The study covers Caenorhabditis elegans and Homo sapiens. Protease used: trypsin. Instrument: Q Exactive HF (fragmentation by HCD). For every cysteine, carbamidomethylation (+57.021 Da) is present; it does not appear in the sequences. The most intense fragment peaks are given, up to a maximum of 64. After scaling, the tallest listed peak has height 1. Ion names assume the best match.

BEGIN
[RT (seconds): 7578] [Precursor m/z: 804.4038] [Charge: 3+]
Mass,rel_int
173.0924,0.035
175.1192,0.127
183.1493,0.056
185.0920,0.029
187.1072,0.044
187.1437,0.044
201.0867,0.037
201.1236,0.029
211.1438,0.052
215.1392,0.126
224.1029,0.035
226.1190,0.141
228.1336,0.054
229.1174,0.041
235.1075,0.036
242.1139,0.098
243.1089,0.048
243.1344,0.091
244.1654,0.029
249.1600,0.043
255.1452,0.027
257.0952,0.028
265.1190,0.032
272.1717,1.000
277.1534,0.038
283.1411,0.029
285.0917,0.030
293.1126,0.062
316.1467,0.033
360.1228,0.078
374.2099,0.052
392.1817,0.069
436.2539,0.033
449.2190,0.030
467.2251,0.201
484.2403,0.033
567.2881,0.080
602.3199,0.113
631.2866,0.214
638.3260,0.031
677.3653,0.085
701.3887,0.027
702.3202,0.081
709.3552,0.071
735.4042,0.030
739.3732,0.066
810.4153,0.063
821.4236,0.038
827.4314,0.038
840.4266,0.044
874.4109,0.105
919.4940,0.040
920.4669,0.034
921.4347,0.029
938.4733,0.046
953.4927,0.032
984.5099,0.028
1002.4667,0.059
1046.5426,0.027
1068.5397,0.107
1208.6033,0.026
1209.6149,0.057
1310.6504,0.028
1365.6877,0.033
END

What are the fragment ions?
y1 175.1192
y2 272.1717
y5 631.2866
y5 2+ 316.1467
y6 702.3202
y8 874.4109
y9 1002.4667
b2 243.1344
b5 484.2403
b7 709.3552
b9 919.4940
b12 1310.6504
y2-NH3 255.1452
y5-CH4SO 567.2881
y6-CH4SO 638.3260
y7-CH4SO 739.3732
y8-CH4SO 810.4153
y9-CH4SO 938.4733
a2 215.1392
int AT 173.0924
int PI-CO 183.1493
int SP 185.0920
int LD-CO 201.1236
int PI 211.1438
int PGS-H2O 224.1029
int PQ 226.1190
int VQ 228.1336
int LD 229.1174
int PGS 242.1139
int IY-CO 249.1600
int IY 277.1534
int PM(ox)D 360.1228
int PIY 374.2099
int YLD 392.1817
int PQPI 436.2539
int PGSPQ 467.2251
int PIYLD 602.3199
int PIYLDV 701.3887

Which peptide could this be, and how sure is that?
IEPGSPQPIYLDVQATAPM(ox)DPR
Confidence in the match: 0.99

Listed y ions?
y1, y2, y5, y6, y8 and y9.

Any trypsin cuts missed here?
No site was missed.